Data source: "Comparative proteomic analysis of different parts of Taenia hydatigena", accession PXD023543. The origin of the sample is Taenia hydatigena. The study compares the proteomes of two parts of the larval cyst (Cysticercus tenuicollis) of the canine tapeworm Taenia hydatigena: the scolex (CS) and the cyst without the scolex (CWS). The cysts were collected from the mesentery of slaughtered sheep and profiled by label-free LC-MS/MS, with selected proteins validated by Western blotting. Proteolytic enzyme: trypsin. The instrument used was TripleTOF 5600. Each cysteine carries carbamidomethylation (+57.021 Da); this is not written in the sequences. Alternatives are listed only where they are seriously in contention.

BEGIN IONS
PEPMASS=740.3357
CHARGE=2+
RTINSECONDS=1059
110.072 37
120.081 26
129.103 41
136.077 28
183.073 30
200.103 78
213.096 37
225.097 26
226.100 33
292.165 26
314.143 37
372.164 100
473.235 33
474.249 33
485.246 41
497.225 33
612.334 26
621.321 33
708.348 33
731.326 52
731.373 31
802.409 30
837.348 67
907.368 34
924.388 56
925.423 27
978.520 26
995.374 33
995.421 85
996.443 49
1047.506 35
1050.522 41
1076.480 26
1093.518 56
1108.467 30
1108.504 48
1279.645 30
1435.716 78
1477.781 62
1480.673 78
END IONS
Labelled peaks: 110.072 = immonium H; 120.081 = immonium F; 372.164 = b3; 485.246 = b4; 731.326 = prec-H2O++; 837.348 = y6; 907.368 = y7-NH3; 924.388 = y7; 995.421 = y8; 1108.504 = y9
Likeliest peptide: FSHIASPFEECR 0.90
Modifications: only the fixed ones
Formula: C65H94N18O20S
Calculated monoisotopic mass: 1478.6612 Da
Mass error: -3.0 ppm
Bond coverage: 4 of 11
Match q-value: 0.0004
Residues whose order the peaks leave open: F1-H3, P7-R12